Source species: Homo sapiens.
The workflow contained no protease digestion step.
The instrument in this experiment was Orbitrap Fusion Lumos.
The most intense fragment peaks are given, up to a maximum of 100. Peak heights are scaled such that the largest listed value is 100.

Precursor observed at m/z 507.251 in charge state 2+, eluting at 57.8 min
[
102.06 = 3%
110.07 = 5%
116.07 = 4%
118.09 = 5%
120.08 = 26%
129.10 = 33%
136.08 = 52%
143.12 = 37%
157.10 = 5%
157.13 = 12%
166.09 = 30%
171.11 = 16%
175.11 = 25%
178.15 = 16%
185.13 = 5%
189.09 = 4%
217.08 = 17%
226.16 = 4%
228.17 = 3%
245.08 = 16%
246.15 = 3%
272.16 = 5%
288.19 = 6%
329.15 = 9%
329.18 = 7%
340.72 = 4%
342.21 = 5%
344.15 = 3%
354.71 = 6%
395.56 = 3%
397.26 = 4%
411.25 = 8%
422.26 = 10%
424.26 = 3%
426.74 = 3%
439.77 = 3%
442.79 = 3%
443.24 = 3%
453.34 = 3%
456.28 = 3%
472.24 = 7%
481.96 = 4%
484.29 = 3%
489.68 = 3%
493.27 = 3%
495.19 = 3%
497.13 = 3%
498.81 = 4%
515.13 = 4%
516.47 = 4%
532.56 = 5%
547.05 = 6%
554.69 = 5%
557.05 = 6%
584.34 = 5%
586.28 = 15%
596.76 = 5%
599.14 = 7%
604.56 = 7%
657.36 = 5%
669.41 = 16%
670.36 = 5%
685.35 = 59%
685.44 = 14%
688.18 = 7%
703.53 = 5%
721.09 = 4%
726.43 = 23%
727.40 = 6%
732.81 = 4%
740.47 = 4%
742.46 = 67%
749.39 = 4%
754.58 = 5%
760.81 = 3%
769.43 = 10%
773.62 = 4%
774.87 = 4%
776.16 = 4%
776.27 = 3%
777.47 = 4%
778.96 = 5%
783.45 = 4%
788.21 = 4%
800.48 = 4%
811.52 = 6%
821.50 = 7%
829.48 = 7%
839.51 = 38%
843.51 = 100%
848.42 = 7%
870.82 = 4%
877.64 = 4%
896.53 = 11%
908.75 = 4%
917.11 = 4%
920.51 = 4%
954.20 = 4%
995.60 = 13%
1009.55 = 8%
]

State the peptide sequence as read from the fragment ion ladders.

The uncharged mass of the precursor at m/z 507.251 (2+) is 1012.487 Da.

y-ion ladder, read starting at the C-terminus, from H2O plus a proton (19.018):
y1 166.09: +147.07 = F
y2 329.15: +163.06 = Y
y 670.36: +341.21 = a stretch of undetermined residues
y 769.43: +99.07 = V
What is left from the last y ion to MH+: 244.06 = a gap, perhaps D + E

b ions, from the N-terminus, starting at a proton (1.007):
b2 245.08: +244.07 = a gap, perhaps D + E, or M(+15.99) + P
b3 344.15: +99.07 = V
b4 472.24: +128.09 = K
b5 586.28: +114.04 = N
b6 685.35: +99.07 = V
b7 848.42: +163.07 = Y
Difference between MH+ less water and the last b ion: 147.06 = F

What the steps support is {244.07}VKNVYF; they leave the rest open.

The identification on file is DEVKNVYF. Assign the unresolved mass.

The gap of 244.07 is DE, calculated 244.070.
Total: 1012.487 Da calculated, 1012.487 Da from the precursor.

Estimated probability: 99%
Labelled peaks:
166.09: y1 +F
329.15: y2 +Y
670.36: y5 +KNV
769.43: y6 +V
245.08: b2 +DE
344.15: b3 +V
472.24: b4 +K
586.28: b5 +N
685.35: b6 +V
848.42: b7 +Y
217.08: a2
657.36: a6
342.21: internal VKN
102.06: Imm-E
120.08: Imm-F
136.08: Imm-Y